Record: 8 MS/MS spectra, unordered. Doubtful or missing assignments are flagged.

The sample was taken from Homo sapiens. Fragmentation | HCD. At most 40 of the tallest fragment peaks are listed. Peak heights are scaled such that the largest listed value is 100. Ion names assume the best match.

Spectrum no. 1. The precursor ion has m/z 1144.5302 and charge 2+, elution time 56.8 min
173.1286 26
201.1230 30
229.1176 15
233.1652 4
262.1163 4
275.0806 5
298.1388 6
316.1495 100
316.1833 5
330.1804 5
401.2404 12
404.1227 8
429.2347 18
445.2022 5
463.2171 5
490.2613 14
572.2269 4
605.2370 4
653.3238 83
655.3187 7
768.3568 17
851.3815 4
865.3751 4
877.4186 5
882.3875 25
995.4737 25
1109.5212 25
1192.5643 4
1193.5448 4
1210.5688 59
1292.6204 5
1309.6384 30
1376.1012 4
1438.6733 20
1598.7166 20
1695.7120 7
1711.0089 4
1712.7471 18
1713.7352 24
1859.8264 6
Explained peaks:
490.26	y4
653.32	y5
768.36	y6
882.39	y7
995.47	y8
1109.52	y9
1210.57	y10
1309.64	y11
655.32	y11^2
1438.67	y12
1598.72	y13
1712.75	y14
1859.83	y15
201.12	b2
316.15	b3
429.23	b4
865.38	y7-17
1192.56	y10-18
1193.54	y10-17
1292.62	y11-17
1695.71	y14-17
298.14	b3-18
173.13	a2
401.24	a4
229.12	int. LD
262.12	int. FN
275.08	int. NC[Carbamidomethyl]
404.12	int. NC[Carbamidomethyl]E
What it could be: {"SLDLFNC[Carbamidomethyl]EVTNLNDYRESV": "99%"}
Molecular formula: C97H150N26O36S | Protein's organism: Homo sapiens | Precursor neutral mass: 2287.046 Da | Order not fixed by the main ion series: S1-L2, R16-V19

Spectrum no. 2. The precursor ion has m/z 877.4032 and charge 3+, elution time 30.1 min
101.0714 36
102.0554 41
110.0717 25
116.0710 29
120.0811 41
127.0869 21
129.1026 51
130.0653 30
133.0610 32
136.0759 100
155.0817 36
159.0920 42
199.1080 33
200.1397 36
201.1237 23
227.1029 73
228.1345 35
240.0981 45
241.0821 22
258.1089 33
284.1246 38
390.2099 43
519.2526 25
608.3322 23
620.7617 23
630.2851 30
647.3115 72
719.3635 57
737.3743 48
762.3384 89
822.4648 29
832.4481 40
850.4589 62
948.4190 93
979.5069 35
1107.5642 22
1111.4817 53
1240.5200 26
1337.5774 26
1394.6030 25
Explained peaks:
1337.58	y10
1394.60	y11
762.34	y12^2
227.10	b2
737.37	b6
850.46	b7
979.51	b8
1107.56	b9
647.31	b11^2
719.36	b6-18
832.45	b7-18
102.06	a1
199.11	a2
822.46	a7
127.09	int. GP-28
155.08	int. GP
240.10	int. EQ-18
258.11	int. EQ
284.12	int. EGP
608.33	int. PRAPW
101.07	immonium Q
136.08	immonium Y
159.09	immonium W
What it could be: {"EPRAPWIEQEGPEYWDRETQ[Deamidated]I": "75%", "EPRAPWIEQEGPEYWDRETQI at M+1": "15%"}
Either deamidation, or the instrument picked a heavier isotope.
Precursor neutral mass: 2629.188 Da

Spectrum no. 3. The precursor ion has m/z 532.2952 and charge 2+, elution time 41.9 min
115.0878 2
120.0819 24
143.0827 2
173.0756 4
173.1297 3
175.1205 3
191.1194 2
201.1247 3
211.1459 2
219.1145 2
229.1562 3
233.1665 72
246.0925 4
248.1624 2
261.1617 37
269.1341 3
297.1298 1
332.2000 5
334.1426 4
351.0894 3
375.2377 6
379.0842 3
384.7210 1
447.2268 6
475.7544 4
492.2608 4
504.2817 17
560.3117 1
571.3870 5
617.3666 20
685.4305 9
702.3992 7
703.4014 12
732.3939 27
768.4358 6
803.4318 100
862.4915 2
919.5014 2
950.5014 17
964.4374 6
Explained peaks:
175.12	y1
375.24	y3
504.28	y4
617.37	y5
732.39	y6
803.43	y7
950.50	y8
475.75	y8^2
261.16	b2
332.20	b3
447.23	b4
560.31	b5
233.17	a2
173.13	int. LS-28
191.12	int. FA-28
201.12	int. LS
219.11	int. FA
334.14	int. FAD
120.08	immonium F
What it could be: {"LFADIELSR": "50%", "LFADIEISR": "50%"}
I/L variants: identical fragment masses.
Precursor neutral mass: 1062.576 Da

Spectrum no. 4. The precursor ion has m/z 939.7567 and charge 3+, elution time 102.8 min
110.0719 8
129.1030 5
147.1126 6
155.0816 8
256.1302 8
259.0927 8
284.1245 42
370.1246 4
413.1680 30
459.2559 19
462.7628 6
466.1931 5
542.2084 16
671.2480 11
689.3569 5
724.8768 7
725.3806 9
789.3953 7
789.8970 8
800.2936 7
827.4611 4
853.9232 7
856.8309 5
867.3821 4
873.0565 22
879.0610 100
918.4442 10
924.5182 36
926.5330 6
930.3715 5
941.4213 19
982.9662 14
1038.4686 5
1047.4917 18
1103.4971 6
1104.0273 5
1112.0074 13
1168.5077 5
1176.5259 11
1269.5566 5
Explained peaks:
147.11	y1
459.26	y4
827.46	y8
924.52	y9
462.76	y9^2
689.36	y13^2
724.88	y14^2
789.40	y15^2
853.92	y16^2
918.44	y17^2
982.97	y18^2
1047.49	y19^2
1112.01	y20^2
1176.53	y21^2
1269.56	y23^2
879.06	y24^3
466.19	b5
129.10	y1-18
1038.47	y19-18^2
1103.50	y20-17^2
155.08	a2
256.13	int. PAS
284.12	int. PGE
413.17	int. PGEE
542.21	int. PGEEE
671.25	int. PGEEEE
110.07	immonium H
725.38	y14^2 isotope
789.90	y15^2 isotope
What it could be: {"[Gln->pyro-Glu]-QAPGEEEEEEEEATNTHPPASLPSQK": "99%"}
Molecular formula: C117H177N31O50 | Protein's organism: Homo sapiens | Precursor neutral mass: 2816.248 Da | Order not fixed by the main ion series: Q1-A2, G4-E5, T14-H17, P19-L22, P23-Q25

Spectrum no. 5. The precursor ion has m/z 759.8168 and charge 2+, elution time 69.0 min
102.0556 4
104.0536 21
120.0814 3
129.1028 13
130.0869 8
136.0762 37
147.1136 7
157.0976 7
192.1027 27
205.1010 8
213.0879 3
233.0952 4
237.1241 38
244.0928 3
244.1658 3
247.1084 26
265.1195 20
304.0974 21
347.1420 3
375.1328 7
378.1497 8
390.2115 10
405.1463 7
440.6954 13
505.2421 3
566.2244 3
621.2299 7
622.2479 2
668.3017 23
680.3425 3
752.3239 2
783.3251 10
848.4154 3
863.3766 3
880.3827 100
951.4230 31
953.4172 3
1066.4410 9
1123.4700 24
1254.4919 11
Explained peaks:
390.21	y3
505.24	y4
668.30	y5
783.33	y6
880.38	y7
440.70	y7^2
951.42	y8
1066.44	y9
1123.47	y10
265.12	b2
247.11	b2-18
378.15	b3-18
621.23	b6-18
237.12	a2
205.10	int. TM-28
213.09	int. PD
233.10	int. TM
244.09	int. GDA
304.10	int. MGD
375.13	int. MGDA
405.15	int. TMGD
104.05	immonium M
136.08	immonium Y
What it could be: {"YTMGDAPDYDRSQ": "99%"}
Molecular formula: C63H91N17O25S | Precursor neutral mass: 1517.619 Da | Order not fixed by the main ion series: Y1-T2, R11-Q13

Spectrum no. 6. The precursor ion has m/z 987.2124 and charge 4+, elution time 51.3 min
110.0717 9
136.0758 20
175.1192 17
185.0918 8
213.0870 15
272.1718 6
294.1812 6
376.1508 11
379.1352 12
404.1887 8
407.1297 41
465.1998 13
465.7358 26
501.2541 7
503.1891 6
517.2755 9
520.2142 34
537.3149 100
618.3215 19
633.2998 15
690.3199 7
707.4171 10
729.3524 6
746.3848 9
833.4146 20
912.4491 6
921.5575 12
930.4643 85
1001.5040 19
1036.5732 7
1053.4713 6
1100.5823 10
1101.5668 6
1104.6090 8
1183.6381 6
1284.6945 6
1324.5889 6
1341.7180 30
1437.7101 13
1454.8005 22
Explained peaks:
175.12	y1
404.19	y3
517.28	y4
618.32	y5
746.38	y6
833.41	y7
930.46	y8
465.74	y8^2
1001.50	y9
501.25	y9^2
1100.58	y10
729.35	y6-17
185.09	int. PS
213.09	int. DP
110.07	immonium H
136.08	immonium Y
What it could be: {"AYGNC[Carbamidomethyl]VTVC[Carbamidomethyl]NMEN[Deamidated]LDPLGIHTGESIVVAPSQTLNDR": "30%", "AYGN[Deamidated]C[Carbamidomethyl]VTVC[Carbamidomethyl]NMENLDPLGIHTGESIVVAPSQTLNDR": "30%", "AYGNC[Carbamidomethyl]VTVC[Carbamidomethyl]N[Deamidated]MENLDPLGIHTGESIVVAPSQTLNDR": "25%", "another sequence or form": "15%"}
The doubt is over which residue is modified.
Protein's organism: Homo sapiens | Precursor neutral mass: 3944.820 Da

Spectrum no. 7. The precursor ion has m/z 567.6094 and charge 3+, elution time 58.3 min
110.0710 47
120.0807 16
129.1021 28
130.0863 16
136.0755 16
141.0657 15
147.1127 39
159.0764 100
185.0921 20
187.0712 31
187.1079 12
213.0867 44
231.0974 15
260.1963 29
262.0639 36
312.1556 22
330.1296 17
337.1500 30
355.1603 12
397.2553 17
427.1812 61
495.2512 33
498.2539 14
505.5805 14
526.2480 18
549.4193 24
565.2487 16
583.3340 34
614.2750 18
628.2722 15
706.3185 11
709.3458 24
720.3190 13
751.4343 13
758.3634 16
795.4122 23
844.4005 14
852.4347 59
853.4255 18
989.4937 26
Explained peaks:
147.11	y1
260.20	y2
397.26	y3
583.33	y4
795.41	y6
852.43	y7
989.49	y8
495.25	y8^2
709.35	y12^2
505.58	y13^3
187.07	b2
129.10	y1-18
130.09	y1-17
159.08	a2
185.09	int. PD-28
213.09	int. PD
312.16	int. PDV
330.13	int. DVD
427.18	int. PDVD
526.25	int. PDVDV
110.07	immonium H
What it could be: {"DAPDVDVHGPDWHLK": "99%"}
Molecular formula: C76H109N21O24 | Protein's organism: Homo sapiens | Precursor neutral mass: 1699.806 Da | Order not fixed by the main ion series: D1-A2, D4-V7, P10-D11

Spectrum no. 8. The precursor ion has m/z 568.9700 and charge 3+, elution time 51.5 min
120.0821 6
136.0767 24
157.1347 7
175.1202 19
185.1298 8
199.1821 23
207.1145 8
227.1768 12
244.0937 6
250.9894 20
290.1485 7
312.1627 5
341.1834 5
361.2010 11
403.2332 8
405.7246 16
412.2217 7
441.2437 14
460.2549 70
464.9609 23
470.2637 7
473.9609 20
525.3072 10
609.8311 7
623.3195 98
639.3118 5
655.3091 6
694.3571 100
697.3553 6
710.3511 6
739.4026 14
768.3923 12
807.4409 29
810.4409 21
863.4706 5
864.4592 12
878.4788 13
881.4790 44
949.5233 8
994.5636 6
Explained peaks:
175.12	y1
290.15	y2
403.23	y3
460.25	y4
623.32	y5
312.16	y5^2
694.36	y6
807.44	y7
878.48	y8
949.52	y9
157.13	int. AI-28
185.13	int. AI
244.09	int. NE
136.08	immonium Y
What it could be: {"[Carbamyl]-IINEATAAAIAYGLDR": "90%"}
Molecular formula: C74H121N21O25 | Protein's organism: Homo sapiens | Precursor neutral mass: 1703.888 Da | Order not fixed by the main ion series: I1-A7